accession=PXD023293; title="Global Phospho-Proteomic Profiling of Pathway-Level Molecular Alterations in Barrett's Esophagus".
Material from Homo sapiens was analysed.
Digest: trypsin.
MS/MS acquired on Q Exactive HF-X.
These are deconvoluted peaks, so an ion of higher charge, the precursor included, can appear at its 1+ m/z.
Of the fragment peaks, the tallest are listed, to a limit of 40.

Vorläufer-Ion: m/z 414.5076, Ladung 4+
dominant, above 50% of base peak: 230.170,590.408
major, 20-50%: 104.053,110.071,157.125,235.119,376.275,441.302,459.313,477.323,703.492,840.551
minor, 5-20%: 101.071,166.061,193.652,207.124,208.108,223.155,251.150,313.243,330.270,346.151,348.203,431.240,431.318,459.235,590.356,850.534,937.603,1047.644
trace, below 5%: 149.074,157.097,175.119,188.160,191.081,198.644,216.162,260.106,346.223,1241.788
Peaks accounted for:
m/z 101.071: immonium Q
m/z 104.053: immonium M
m/z 110.071: immonium H
m/z 207.124: PH-CO internal
m/z 223.155: HL-CO internal
m/z 230.170: intact tag
m/z 235.119: PH internal
m/z 251.150: HL internal
m/z 260.106: MQ internal
m/z 330.270: a1
m/z 348.203: PHL internal
m/z 376.275: y1
m/z 431.318: a2
m/z 441.302: b2-H2O
m/z 459.313: b2
m/z 477.323: y2
m/z 590.356: b3
m/z 590.408: y3
m/z 703.492: y4
m/z 840.551: y5
m/z 937.603: y6
m/z 1047.644: y7-H2O
Hits: {"[+229.1629]-KTMQPHLLTK[+229.1629]": 0.65, "K[+229.1629]TMQPHLLTK[+229.1629]": 0.35}
Protein: Envoplakin (EVPL, Q92817) | Residues: 1008-1017 | Observed mass: 1654.001 Da